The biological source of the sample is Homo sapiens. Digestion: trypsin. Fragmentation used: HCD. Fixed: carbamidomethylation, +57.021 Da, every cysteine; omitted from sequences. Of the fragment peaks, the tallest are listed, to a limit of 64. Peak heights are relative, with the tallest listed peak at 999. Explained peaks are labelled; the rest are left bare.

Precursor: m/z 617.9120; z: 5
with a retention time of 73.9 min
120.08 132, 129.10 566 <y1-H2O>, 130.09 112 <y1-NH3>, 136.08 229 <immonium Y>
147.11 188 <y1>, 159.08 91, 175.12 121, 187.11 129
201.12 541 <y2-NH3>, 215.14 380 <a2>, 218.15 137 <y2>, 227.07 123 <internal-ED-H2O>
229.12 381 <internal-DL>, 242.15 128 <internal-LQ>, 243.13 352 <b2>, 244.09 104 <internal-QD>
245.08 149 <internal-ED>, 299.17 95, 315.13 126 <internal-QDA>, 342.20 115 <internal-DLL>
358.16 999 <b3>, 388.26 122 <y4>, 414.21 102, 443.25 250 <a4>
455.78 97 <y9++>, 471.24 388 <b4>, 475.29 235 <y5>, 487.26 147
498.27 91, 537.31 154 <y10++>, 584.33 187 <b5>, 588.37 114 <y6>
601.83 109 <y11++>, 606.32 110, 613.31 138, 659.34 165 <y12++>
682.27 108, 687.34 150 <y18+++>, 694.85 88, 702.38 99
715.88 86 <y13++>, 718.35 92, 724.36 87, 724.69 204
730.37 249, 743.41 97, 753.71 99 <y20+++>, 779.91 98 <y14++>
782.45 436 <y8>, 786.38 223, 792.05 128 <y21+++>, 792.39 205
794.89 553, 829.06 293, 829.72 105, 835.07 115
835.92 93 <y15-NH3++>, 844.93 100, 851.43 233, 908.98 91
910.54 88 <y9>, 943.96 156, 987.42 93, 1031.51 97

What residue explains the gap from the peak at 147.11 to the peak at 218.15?
The observed gap, 71.04, agrees with the residue mass of alanine (A), 71.04.

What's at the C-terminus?
K, that is, lysine.

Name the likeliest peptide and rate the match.
LEDLLQDAQDEKEQLN(deam)EYKGHLSGLAK (confidence 0.95)

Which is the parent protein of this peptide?
Plectin (PLEC, Q15149), residues 897 to 923.